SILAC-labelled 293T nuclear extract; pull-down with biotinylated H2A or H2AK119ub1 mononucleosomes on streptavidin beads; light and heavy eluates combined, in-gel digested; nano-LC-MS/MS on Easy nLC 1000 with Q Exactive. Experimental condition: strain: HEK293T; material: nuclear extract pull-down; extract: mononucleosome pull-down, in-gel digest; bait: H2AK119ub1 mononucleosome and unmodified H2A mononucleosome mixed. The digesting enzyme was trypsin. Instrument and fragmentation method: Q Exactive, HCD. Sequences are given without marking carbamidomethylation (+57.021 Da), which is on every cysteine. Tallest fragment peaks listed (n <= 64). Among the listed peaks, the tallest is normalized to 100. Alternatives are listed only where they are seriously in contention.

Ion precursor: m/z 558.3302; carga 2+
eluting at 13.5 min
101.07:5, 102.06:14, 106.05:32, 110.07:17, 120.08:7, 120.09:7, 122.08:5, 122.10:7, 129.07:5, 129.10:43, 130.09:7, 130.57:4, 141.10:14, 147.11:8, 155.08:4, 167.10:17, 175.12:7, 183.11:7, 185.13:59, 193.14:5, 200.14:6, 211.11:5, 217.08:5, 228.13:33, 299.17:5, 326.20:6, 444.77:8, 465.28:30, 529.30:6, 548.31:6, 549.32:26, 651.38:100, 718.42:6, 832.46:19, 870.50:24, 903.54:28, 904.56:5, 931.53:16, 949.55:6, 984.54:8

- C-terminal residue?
  Arginine (R)

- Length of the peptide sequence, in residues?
  It has 11 residues.

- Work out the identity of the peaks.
  155.08 int. PG; 185.13 y1; 200.14 a2; 211.11 b2-NH3; 228.13 b2; 299.17 b3; 326.20 y7^2+; 444.77 y9^2+; 465.28 b4; 549.32 prec-H2O^2+; 651.38 y7; 718.42 b7; 832.46 b9; 903.54 a10; 931.53 b10

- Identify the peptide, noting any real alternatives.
  LNAR(+10)PGVGGVR(+10) (confidence 99%)

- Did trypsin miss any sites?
  None.

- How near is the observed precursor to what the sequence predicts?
  We calculate m/z 558.3310, so the error is -1.4 ppm.